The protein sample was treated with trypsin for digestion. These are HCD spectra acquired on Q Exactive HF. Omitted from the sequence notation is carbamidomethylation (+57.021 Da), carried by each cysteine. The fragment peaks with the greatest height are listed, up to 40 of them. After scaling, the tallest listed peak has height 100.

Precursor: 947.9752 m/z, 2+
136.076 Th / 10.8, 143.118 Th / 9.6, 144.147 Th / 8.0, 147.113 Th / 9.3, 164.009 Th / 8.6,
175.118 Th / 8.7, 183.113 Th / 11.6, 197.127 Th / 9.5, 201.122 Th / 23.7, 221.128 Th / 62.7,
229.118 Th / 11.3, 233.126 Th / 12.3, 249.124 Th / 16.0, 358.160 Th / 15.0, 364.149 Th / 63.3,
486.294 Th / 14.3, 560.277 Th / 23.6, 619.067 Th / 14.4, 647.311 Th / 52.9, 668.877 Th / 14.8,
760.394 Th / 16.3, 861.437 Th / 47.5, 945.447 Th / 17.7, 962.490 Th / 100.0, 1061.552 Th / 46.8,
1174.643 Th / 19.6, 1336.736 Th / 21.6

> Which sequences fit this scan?
1. TFDLDELVTTLSGGNGAGK (99%)

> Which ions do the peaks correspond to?
y1 = 147.113 | int. VT-18 = 183.113 | int. VT = 201.122 | a2 = 221.128 | int. DL = 229.118 | b2 = 249.124 | int. LDE = 358.160 | b3 = 364.149 | y7 = 560.277 | y8 = 647.311 | y9 = 760.394 | y10 = 861.437 | y11 = 962.490 | y12 = 1061.552 | y13 = 1174.643

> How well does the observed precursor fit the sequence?
Calculation gives m/z 947.9733, hence an error of +2.0 ppm.

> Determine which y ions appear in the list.
y1, y7, y8, y9, y10, y11, y12 and y13.

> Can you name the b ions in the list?
b2 and b3.